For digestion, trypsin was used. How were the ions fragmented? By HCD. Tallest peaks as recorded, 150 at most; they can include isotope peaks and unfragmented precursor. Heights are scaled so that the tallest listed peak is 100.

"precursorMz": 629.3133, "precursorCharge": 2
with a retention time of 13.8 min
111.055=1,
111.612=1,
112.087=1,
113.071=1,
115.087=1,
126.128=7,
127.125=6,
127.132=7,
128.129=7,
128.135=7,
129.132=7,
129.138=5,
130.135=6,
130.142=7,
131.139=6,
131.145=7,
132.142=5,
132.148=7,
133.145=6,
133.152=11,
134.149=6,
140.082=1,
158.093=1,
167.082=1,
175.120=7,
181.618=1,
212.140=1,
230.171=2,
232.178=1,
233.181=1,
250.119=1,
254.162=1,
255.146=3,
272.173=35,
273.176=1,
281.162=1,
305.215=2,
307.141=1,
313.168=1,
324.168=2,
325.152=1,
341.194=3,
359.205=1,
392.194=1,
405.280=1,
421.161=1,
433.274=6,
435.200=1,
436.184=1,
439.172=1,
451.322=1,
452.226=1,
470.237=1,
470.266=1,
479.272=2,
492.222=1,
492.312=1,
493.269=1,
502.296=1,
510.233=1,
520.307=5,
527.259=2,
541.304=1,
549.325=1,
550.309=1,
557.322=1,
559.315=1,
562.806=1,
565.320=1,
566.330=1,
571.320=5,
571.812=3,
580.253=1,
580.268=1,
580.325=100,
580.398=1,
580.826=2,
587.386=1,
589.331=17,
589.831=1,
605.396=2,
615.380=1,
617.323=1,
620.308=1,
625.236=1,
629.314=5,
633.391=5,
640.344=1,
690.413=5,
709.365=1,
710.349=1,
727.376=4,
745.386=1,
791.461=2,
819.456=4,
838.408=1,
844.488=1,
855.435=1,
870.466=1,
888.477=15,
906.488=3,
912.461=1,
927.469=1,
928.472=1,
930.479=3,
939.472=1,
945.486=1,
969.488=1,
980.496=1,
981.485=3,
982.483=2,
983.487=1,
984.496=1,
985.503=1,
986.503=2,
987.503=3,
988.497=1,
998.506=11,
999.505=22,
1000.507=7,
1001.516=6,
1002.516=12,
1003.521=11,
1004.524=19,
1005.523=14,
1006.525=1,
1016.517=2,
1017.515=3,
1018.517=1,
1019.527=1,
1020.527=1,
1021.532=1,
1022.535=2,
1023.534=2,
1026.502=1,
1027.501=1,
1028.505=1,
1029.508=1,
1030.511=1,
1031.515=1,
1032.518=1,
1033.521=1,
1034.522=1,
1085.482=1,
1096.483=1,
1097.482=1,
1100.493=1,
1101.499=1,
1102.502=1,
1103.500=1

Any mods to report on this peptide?
Yes, as follows: a TMTpro tag on the N-terminus and phosphorylation on S6.

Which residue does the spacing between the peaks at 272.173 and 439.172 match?
Spacing 166.999 -> serine (S) with phosphorylation, residue mass 166.998.

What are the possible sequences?
[TMTpro]-QSLGES[Phospho]PR 0.99

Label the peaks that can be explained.
112.09: imm(R-17), 126.13: tag reporter, 127.13: tag reporter, 127.13: tag reporter, 128.13: tag reporter, 128.14: tag reporter, 129.13: tag reporter, 129.14: tag reporter, 130.14: tag reporter, 130.14: tag reporter, 131.14: tag reporter, 131.15: tag reporter, 132.14: tag reporter, 132.15: tag reporter, 133.15: tag reporter, 133.15: tag reporter, 134.15: tag reporter, 158.09: y1-17, 175.12: y1, 254.16: y2-18, 255.15: y2-17, 272.17: y2, 273.18: y2 isotope, 305.22: cleaved tag, 341.19: y3-98, 405.28: a1, 421.16: y3-18, 433.27: b1, 439.17: y3, 470.24: y4-98, 492.31: a2, 502.30: b2-18, 520.31: b2, 527.26: y5-98, 580.33: precursor-98^2, 580.83: precursor-98^2 isotope, 605.40: a3, 615.38: b3-18, 620.31: precursor-18^2, 625.24: y5, 629.31: precursor^2, 633.39: b3, 640.34: y6-98, 690.41: b4, 727.38: y7-98, 791.46: a5, 819.46: b5, 888.48: b6-98